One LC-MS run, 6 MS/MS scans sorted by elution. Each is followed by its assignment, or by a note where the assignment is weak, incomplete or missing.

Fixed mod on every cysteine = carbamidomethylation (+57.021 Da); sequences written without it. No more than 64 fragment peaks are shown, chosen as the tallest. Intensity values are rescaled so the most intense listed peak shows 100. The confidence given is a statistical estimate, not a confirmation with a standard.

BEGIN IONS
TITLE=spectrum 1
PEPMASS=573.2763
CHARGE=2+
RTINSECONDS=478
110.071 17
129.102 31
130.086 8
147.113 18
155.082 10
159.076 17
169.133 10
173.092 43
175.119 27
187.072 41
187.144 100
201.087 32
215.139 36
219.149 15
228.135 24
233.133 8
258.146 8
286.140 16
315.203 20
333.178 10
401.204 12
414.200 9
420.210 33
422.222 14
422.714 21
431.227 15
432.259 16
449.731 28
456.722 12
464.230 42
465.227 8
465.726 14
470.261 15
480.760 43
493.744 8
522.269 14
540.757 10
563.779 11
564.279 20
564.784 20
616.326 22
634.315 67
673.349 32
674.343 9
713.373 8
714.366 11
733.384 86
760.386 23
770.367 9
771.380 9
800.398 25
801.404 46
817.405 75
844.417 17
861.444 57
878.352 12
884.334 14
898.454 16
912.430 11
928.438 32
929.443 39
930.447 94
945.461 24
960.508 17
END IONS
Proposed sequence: AEQGSGPVSGEK (firm)
From protein: Collagen alpha-3(VI) chain (Col6a3, E9PWQ3)
Protein positions: 1014-1025
Protein's organism: Mus musculus
Peak labels:
y1-18: 129.102
y1-17: 130.086
y1: 147.113
a2: 173.092
b2: 201.087
y2-18: 258.146
y3: 333.178
y4: 420.210
y10-18(2+): 464.230
y6: 616.326
y7: 673.349
y8: 760.386
y9: 817.405
y10-17: 928.438
y10: 945.461
Further peaks fit a co-eluting peptide: GEVQVSDKER (2+), giving y1 175.119, b2 187.072, b3 286.140, b4 414.200, y3 432.259, y5 634.315, y6 733.384, y7 861.444, y8 960.508

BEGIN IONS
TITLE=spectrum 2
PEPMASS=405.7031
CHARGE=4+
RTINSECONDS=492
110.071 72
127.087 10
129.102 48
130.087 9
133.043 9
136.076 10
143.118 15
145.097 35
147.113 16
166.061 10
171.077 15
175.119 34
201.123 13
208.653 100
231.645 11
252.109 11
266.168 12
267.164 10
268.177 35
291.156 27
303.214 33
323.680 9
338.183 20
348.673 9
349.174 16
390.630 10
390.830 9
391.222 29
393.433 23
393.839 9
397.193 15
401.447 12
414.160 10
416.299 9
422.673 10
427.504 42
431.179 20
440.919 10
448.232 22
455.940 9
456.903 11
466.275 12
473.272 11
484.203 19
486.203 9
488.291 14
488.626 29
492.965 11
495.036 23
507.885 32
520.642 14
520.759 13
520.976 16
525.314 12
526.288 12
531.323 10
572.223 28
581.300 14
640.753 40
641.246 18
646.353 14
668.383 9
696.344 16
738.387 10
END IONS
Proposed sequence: NHTHQQDIDDLKR (firm)
From protein: Protein max (Max, P28574)
Protein positions: 78-90
Protein's organism: Mus musculus
Peak labels:
immonium H: 110.071
y1: 175.119
y3(2+): 208.653
b2: 252.109
y4(2+): 266.168
y2: 303.214
y5(2+): 323.680
prec-17(4+): 401.447
y3: 416.299
b7-17(2+): 422.673
b7(2+): 431.179
y11(3+): 456.903
y4: 531.323
y5: 646.353

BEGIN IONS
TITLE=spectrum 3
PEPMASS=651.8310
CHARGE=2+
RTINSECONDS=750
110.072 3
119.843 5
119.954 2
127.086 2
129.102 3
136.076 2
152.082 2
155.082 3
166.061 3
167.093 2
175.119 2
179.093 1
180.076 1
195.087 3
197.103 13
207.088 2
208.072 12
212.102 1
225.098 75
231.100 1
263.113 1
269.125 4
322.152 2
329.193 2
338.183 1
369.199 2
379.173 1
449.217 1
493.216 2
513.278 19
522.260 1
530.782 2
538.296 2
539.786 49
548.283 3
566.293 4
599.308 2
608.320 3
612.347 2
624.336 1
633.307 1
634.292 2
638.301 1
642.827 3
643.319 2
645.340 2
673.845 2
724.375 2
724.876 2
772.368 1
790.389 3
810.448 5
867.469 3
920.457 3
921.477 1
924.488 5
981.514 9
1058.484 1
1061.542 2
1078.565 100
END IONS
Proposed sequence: SHPGGGPTVPSPGR (firm)
From protein: Tensin-1 (Tns1, E9Q0S6)
Protein positions: 636-649
Protein's organism: Mus musculus
Peak labels:
immonium H: 110.072
internal PG-28: 127.086
internal PG: 155.082
y1: 175.119
a2: 197.103
b2-18: 207.088
internal PGG: 212.102
b2: 225.098
internal PGGG: 269.125
b3: 322.152
y3: 329.193
b4: 379.173
b6: 493.216
y5: 513.278
y12-18(2+): 530.782
y12(2+): 539.786
y13-18(2+): 599.308
y13(2+): 608.320
y6: 612.347
prec-18(2+): 642.827
prec-17(2+): 643.319
b9-18: 772.368
b9: 790.389
y8: 810.448
y9: 867.469
y10: 924.488
y11: 981.514
y12-17: 1061.542
y12: 1078.565

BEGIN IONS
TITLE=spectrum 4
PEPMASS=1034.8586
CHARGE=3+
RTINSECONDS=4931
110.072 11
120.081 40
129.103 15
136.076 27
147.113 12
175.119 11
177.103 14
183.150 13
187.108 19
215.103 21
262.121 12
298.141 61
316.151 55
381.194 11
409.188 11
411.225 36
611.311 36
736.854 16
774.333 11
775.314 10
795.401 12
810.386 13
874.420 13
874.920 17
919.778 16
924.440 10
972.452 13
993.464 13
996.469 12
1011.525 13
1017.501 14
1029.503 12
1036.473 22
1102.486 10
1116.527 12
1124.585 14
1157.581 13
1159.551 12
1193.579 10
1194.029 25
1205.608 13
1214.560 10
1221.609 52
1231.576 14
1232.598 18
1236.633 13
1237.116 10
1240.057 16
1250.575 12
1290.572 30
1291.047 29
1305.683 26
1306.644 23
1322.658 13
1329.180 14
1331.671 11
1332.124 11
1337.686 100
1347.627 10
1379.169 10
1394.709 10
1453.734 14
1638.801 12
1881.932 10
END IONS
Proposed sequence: DVTLPLEAERPLVTDMTPSLETEM[+15.9949]TLGK (good)
From protein: Microtubule-associated protein 4 (Map4, P27546)
Protein positions: 431-458
Protein's organism: Mus musculus
Peak labels:
y1-18: 129.103
y1: 147.113
a2: 187.108
b2: 215.103
b3-18: 298.141
b3: 316.151
b4-18: 411.225
y11(2+): 611.311
y7: 795.401
y8: 924.440
b10: 1124.585
y21-17(2+): 1159.551
y11: 1221.609
y22(2+): 1232.598
y24-64(2+): 1305.683
y12: 1322.658
y24-17(2+): 1329.180
y24(2+): 1337.686
b17: 1881.932

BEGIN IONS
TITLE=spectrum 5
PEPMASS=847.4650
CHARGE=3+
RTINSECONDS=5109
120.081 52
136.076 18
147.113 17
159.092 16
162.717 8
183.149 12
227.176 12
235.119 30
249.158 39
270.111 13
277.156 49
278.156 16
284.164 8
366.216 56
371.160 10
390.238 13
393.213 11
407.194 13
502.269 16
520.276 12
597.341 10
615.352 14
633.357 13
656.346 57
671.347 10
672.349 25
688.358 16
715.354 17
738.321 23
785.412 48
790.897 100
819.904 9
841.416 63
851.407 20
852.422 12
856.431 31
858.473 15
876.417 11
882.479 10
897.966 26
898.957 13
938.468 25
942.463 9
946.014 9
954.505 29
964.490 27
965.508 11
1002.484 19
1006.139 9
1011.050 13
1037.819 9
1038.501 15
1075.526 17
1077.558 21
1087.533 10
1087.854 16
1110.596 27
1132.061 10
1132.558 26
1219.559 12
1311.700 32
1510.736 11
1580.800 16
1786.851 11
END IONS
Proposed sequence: LSTFALIITPGDPHLLISSGCATR (good)
From protein: Exostosin-like 3 (Extl3, Q9WVL6)
Protein positions: 426-449
Protein's organism: Mus musculus
Peak labels:
immonium F: 120.081
internal LI: 227.176
internal PH: 235.119
internal PGD: 270.111
b3-18: 284.164
internal TPGD: 371.160
internal STFA: 407.194
b5-18: 502.269
b5: 520.276
b6-18: 615.352
b6: 633.357
y12(2+): 656.346
y7: 738.321
y15(2+): 790.897
y16(2+): 841.416
y8: 851.407
y17(2+): 897.966
y18(2+): 954.505
y9: 964.490
y19(2+): 1011.050
y10: 1077.558
y12: 1311.700
y15: 1580.800
Further peaks fit a co-eluting peptide: RFPDGVPLLDPIDDMGIQDQGLK (3+), giving y1 147.113, b6 672.349, y6 688.358, y8 858.473, b8 882.479, b10 1110.596, y11 1219.559

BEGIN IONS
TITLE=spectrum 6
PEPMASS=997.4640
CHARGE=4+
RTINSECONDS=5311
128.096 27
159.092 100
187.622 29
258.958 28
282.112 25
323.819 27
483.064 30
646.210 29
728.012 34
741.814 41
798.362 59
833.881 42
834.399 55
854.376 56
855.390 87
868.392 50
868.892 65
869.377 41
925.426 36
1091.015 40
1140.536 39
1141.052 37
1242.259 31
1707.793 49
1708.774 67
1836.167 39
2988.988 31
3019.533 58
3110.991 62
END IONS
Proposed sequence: HDDDDIRGCAVLDLASLQWVPMQCQTQLDWICK (tentative)
Peak labels:
immonium W: 159.092
b13(2+): 741.814
b14(2+): 798.362
b15(2+): 833.881
y13(2+): 854.376
b16-18(2+): 868.392
b16-17(2+): 868.892
b17-17(2+): 925.426
b19(2+): 1091.015
b20(2+): 1140.536
y13: 1707.793

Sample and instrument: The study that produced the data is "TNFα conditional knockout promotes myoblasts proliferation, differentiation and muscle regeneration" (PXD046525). Biological source: Mus musculus. The study asks how loss of TNFα in muscle affects myoblast differentiation and which proteins in the TNFα pathway change. Primary myoblasts from floxed control and TNFα conditional knockout mice were differentiated for 2 days, and their nuclear and cytoplasmic proteins were profiled separately. Nuclear/cytoplasmic protein kit extraction, sonication, acetone precipitation, trypsin digestion, DTT/IAA; nanoLC (EASY-nLC 1200, 25 cm C18, 90 min gradient) on Orbitrap Exploris 480 with FAIMS (-45/-65 V), DDA top-25 HCD. The digest was prepared with trypsin. Spectra from Orbitrap Exploris 480, fragmentation method HCD.